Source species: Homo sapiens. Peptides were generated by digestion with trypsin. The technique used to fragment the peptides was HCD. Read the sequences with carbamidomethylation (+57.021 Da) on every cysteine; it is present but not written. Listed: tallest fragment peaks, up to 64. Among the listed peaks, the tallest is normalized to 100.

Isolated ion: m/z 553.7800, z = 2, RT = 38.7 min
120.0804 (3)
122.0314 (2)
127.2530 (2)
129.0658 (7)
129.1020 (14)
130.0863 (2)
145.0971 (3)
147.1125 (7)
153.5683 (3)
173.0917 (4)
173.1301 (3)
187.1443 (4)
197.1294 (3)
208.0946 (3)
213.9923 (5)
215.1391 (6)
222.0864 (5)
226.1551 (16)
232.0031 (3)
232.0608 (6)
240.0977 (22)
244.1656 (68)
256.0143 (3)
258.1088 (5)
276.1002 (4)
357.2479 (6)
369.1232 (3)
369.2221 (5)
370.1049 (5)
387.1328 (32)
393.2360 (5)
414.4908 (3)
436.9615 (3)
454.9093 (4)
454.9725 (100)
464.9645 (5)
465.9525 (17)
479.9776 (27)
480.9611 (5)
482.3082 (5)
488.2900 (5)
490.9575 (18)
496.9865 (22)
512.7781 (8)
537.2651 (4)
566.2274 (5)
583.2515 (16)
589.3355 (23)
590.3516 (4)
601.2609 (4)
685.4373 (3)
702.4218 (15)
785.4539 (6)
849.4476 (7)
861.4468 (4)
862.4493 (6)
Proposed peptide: EQM[+15.9949]LTMLPK (near certain)
Elemental formula: C47H83N11O15S2 | Theoretical neutral mass: 1105.5512 Da | Mass error: -5.2 ppm | Explained intensity: 40% | Backbone bonds with an ion: 7 of 8 | Observed mass: 1105.545 Da | Order taken from the database: E1-Q2
Peak labels: {"129.1020": "y1-H2O", "130.0863": "y1-NH3", "147.1125": "y1", "226.1551": "y2-H2O", "240.0977": "b2-H2O", "244.1656": "y2", "258.1088": "b2", "357.2479": "y3", "387.1328": "b3-H2O", "488.2900": "y4", "589.3355": "y5", "601.2609": "b5-H2O", "702.4218": "y6", "785.4539": "y7-CH4SO", "849.4476": "y7"}